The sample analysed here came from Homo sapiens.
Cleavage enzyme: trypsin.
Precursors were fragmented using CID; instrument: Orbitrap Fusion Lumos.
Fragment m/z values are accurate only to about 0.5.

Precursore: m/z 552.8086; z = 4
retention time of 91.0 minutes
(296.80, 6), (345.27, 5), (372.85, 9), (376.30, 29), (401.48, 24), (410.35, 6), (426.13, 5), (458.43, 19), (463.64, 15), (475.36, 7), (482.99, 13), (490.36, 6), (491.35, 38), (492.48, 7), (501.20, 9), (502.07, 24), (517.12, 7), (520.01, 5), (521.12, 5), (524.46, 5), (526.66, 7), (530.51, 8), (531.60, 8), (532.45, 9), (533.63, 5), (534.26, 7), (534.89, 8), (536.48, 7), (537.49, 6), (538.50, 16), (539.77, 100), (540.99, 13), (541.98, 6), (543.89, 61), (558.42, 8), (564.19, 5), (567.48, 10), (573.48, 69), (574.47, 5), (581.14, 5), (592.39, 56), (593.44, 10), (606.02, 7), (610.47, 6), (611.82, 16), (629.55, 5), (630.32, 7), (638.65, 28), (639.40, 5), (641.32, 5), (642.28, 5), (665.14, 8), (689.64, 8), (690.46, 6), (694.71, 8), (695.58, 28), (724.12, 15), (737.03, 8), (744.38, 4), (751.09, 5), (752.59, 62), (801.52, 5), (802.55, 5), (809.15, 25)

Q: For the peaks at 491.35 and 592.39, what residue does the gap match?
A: Observed difference: 101.04. Matching residue: threonine (T). Residue mass: 101.05.

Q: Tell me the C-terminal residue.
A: Lysine, i.e. K.

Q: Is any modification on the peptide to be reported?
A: Yes. Reportable: carbamidomethylation on C9 and a TMT 6/10/11-plex tag on K19.

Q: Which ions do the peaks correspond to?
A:
376.30	y(1) +K(tmt)
491.35	y(2) +D
592.39	y(3) +T
538.50	b(9)²⁺
695.58	b(13)²⁺
724.12	b(14)²⁺ +G
752.59	b(15)²⁺ +G
809.15	b(16)²⁺ +L
539.77	b(16)³⁺
573.48	b(17)³⁺ +T
801.52	y(6)-H2O
492.48	y(2) isotope
593.44	y(3) isotope

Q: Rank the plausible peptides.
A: HRPQVAIIC(cam)GSGLGGLTDK(tmt), 99%

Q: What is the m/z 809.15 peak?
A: The peak at m/z 809.15 comes from b(16)²⁺, that is, the first 16 residues (HRPQVAIICGSGLGGL), charge 2+.

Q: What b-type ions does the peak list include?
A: b9, b13, b14, b15, b16 and b17.

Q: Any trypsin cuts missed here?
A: No missed sites.

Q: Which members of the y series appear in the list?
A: y1, y2 and y3.